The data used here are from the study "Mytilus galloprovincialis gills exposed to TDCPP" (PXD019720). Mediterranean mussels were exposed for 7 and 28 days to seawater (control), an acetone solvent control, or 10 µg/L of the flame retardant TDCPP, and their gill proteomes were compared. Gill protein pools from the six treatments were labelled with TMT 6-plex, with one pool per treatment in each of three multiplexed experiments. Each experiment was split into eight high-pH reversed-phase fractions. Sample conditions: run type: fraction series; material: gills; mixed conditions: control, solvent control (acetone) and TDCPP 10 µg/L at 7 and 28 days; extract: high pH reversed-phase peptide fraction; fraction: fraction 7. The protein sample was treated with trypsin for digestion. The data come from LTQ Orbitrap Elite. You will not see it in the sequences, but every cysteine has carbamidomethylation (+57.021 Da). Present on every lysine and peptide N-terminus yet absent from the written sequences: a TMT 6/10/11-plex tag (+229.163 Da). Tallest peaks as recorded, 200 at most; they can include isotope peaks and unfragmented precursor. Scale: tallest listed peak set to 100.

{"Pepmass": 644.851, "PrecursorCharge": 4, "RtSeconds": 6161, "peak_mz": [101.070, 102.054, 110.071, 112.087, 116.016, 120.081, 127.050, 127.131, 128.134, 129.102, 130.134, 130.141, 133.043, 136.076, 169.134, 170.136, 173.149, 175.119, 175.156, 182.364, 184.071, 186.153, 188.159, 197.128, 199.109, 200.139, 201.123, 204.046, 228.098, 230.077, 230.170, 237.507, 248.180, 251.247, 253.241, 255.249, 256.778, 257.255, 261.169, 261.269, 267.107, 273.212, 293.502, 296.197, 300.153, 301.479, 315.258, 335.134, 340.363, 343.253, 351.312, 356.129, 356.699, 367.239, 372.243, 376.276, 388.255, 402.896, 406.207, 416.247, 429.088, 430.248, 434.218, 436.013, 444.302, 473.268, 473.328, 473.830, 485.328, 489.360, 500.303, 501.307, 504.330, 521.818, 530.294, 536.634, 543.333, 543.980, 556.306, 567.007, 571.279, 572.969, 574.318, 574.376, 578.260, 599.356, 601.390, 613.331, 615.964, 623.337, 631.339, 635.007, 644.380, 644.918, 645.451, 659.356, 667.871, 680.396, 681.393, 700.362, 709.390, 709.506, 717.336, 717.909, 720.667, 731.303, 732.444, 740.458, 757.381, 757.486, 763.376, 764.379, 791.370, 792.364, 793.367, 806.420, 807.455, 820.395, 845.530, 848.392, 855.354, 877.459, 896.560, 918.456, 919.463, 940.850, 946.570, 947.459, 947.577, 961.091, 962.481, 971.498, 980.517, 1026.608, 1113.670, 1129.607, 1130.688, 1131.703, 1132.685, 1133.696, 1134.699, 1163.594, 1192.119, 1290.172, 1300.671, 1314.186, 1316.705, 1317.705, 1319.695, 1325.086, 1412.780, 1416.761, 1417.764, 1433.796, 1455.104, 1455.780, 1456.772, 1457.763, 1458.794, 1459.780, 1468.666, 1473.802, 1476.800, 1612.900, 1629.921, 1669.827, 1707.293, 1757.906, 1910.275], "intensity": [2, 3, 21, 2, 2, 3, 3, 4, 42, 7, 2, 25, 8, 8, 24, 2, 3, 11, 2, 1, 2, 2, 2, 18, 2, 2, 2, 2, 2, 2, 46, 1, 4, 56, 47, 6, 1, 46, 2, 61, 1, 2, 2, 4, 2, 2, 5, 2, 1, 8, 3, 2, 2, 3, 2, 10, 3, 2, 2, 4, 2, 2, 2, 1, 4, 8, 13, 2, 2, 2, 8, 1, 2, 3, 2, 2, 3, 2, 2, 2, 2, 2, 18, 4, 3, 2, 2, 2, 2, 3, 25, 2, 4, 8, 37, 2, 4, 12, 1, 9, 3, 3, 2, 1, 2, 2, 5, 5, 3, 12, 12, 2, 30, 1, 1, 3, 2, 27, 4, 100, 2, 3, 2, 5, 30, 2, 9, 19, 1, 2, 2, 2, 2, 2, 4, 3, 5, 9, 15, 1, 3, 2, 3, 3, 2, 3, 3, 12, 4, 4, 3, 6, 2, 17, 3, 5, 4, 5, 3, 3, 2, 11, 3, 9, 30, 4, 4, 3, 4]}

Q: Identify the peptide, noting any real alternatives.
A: WGTGCGVPVVYEERPQKR
Reliability: 0.99

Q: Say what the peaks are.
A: 848.392 (b6) | 230.170 (tag ion) | 128.134 (reporter ion) | 791.370 (b5) | 1629.921 (y11) | 919.463 (a7) | 820.395 (a6) | 130.141 (reporter ion) | 631.339 (b4) | 947.459 (b7) | 574.318 (b3) | 1433.796 (y9) | 763.376 (a5) | 1317.705 (y8-17) | 757.486 (y4) | 175.119 (y1) | 1612.900 (y11-17) | 473.268 (b2) | 133.043 (imm(C(cam))) | 136.076 (imm(Y)) | 740.458 (y4-17) | 667.871 (y8^2) | 296.197 (VPV internal) | 416.247 (b1) | 127.131 (reporter ion) | 521.818 (y6^2) | 102.054 (imm(E)) | 388.255 (a1) | 659.356 (y8-17^2) | 613.331 (b4-18) | 112.087 (imm(R-17)) | 130.134 (reporter ion) | 543.980 (y11^3) | 896.560 (y5-17) | 101.070 (imm(Q)) | 556.306 (b3-18) | 764.379 (a5+i)

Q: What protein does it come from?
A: Uncharacterized protein (MGAL_10B047110, A0A8B6GI71), residues 124 to 141.

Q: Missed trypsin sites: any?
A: missed=1; after K17.